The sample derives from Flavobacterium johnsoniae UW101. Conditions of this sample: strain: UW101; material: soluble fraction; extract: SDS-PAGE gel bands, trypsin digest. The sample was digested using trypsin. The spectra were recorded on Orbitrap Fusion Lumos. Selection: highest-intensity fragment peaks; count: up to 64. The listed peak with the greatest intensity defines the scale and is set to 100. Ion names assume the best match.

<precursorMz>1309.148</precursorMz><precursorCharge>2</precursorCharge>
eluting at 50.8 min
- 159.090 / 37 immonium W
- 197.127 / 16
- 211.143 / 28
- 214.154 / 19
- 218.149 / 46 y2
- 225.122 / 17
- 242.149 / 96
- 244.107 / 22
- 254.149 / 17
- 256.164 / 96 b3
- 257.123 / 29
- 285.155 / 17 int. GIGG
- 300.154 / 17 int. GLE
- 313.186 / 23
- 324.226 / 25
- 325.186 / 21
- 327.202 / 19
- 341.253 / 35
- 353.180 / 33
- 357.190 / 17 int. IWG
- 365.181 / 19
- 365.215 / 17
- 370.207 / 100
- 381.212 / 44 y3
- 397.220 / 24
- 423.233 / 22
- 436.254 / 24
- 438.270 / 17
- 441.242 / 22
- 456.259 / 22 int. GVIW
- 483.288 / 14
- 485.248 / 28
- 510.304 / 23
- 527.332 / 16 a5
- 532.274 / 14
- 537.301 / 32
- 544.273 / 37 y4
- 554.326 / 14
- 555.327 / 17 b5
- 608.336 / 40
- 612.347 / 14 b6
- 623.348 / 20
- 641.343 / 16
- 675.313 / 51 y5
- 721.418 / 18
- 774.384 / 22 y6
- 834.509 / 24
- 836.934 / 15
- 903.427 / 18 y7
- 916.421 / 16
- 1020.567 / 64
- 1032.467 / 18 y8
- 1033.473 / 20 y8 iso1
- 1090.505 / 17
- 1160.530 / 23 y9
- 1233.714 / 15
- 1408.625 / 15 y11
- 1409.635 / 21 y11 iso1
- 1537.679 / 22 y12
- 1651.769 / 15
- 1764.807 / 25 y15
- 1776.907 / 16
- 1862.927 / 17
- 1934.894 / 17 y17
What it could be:
1. VGVIWGAGIGGLETFQEEVMYYAK - firm
Intensity explained: 37%
Cleavages seen: 15 of 23
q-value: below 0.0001
Protein's organism: Flavobacterium johnsoniae
Looks chimeric with: IQQIASISANNDEVIGELIATAFAK [z=2] - b2 at 242.149; y3 at 365.215; b3 at 370.207; y4 at 436.254; b4 at 483.288; y5 at 537.301; b5 at 554.326; y6 at 608.336; y7 at 721.418; y8 at 834.509; y10 at 1020.567